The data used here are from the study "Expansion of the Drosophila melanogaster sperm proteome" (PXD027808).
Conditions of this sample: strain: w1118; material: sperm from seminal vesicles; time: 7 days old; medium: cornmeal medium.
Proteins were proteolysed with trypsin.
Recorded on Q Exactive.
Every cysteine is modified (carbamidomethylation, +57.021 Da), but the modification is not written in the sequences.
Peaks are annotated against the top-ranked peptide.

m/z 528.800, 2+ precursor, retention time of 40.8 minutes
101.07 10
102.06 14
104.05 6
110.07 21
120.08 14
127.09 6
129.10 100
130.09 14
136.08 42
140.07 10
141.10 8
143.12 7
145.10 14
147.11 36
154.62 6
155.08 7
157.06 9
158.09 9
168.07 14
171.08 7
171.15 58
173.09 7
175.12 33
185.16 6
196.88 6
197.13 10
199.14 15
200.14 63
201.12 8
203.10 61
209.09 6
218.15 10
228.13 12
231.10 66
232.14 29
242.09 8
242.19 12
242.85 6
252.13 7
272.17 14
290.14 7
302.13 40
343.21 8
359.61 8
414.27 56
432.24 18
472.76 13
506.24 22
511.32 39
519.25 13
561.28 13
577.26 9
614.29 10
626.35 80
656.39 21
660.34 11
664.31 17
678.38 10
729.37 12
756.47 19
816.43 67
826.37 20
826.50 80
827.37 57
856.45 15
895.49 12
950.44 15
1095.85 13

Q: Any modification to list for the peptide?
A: Nope.

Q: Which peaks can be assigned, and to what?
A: Imm-E at 102.06 | y1-H2O+ at 129.10 | y1-NH3+ at 130.09 | y1+ at 147.11 | y2-H2O+ at 200.14 | y2-NH3+ at 201.12 | a2+ at 203.10 | y2+ at 218.15 | b2+ at 231.10 | b3+ at 302.13 | y4+ at 414.27 | y6+ at 656.39 | y8+ at 826.50

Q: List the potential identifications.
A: TEAVIEPVAK [99%]

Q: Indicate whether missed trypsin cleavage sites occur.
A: Zero.

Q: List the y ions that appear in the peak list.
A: y1, y2, y4, y6 and y8.